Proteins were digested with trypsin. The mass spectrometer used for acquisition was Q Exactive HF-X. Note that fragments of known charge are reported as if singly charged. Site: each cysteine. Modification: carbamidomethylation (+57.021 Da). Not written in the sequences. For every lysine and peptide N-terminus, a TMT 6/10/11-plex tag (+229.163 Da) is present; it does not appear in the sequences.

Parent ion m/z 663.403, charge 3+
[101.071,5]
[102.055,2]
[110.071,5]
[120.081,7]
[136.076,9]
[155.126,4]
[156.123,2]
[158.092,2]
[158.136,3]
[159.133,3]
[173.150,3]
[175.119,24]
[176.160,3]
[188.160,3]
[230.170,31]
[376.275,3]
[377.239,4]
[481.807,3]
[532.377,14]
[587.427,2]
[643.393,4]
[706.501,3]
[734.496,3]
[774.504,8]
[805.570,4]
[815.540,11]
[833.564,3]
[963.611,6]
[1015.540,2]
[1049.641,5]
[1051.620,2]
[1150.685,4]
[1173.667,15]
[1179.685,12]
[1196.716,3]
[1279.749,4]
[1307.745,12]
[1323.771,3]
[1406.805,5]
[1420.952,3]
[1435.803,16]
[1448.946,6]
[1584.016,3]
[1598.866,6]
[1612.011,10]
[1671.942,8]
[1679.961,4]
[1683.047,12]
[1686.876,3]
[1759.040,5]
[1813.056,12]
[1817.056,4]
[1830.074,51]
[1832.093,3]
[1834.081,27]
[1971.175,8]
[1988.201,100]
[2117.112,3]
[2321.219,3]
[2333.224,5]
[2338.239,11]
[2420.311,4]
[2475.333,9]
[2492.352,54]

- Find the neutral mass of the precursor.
  Result 1987.187 Da; calc: (m/z − 1.00728) × 3.

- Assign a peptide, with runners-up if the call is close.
  KIDKYLYAMR
Estimated confidence: 99%
Other candidates: none

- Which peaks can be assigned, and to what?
  y1 at 175.119, y7 at 1173.667, b1 at 587.427, b3 at 815.540, b6 at 1448.946, b7 at 1612.011, b8 at 1683.047, y1-NH3 at 158.092, a6 at 1420.952, a7 at 1584.016, precursor at 1988.201, immonium Y at 136.076, intact tag at 230.170

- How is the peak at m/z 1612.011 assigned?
  You are looking at b7 at m/z 1612.011, which corresponds to the first 7 residues (KIDKYLY), charge 1+.

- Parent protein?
  Hexokinase-1 (HK1, P19367), residues 21 to 30.

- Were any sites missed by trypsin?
  Missed after K1 and K4; count 2.

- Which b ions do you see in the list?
  b1, b3, b6, b7 and b8.